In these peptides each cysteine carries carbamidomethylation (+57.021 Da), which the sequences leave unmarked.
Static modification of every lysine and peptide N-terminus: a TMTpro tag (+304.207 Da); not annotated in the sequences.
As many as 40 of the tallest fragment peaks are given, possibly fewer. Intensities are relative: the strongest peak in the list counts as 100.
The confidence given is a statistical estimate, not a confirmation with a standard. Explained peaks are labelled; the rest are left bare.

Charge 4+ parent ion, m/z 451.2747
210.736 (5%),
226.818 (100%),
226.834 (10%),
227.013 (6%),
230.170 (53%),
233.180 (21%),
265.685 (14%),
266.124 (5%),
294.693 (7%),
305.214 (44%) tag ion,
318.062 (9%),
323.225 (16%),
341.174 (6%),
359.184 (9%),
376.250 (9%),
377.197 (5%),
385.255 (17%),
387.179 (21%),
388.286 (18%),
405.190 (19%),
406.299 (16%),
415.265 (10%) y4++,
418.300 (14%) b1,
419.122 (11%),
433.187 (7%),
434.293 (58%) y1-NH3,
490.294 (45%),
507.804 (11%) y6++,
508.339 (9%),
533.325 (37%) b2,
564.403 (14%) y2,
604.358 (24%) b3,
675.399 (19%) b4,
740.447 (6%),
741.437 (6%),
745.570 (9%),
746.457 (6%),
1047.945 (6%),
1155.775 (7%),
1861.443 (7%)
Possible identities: {"LDAALGQHQIK": "99%"}
Modifications: only the fixed ones
Chemical formula: C68[13C]14H138N18[15N]4O22
Theoretical neutral mass: 1801.0707 Da
Error: -0.6 ppm
Share of listed intensity explained: 32%
Backbone bonds with an ion: 7 of 10
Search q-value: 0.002
Measured neutral mass: 1801.070 Da
Order taken from the database: G6-Q7, H8-Q9, I10-K11

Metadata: Digestion was done with trypsin. The instrument in this experiment was Orbitrap Fusion Lumos.